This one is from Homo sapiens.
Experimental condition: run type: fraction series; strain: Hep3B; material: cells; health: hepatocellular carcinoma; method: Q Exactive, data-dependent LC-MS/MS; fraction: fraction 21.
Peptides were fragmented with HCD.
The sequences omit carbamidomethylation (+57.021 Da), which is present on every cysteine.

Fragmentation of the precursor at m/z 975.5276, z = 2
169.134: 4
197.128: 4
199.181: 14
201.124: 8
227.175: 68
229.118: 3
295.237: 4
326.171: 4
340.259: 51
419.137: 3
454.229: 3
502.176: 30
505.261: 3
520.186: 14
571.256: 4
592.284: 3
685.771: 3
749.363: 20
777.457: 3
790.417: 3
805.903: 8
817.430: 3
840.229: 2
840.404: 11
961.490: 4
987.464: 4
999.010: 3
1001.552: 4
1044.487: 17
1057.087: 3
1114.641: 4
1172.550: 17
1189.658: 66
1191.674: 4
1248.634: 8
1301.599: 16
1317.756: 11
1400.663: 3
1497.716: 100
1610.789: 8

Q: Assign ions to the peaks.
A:
505.261	y4
592.284	y5
840.404	y7
987.464	y8
1044.487	y9
1172.550	y10
1301.599	y11
1400.663	y12
1497.716	y13
749.363	y13++
1610.789	y14
805.903	y14++
227.175	b2
340.259	b3
199.181	a2
169.134	int. PV-CO
197.128	int. PV
201.124	int. VE-CO
229.118	int. VE
326.171	int. PVE
454.229	int. PVEQ

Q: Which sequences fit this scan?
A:
1. LLLLPVEQGFTFSGICR 99%

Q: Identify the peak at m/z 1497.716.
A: m/z 1497.716 represents y13, namely the last 13 residues (PVEQGFTFSGICR), charge 1+.

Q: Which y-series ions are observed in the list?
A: y4, y5, y7, y8, y9, y10, y11, y12, y13 and y14.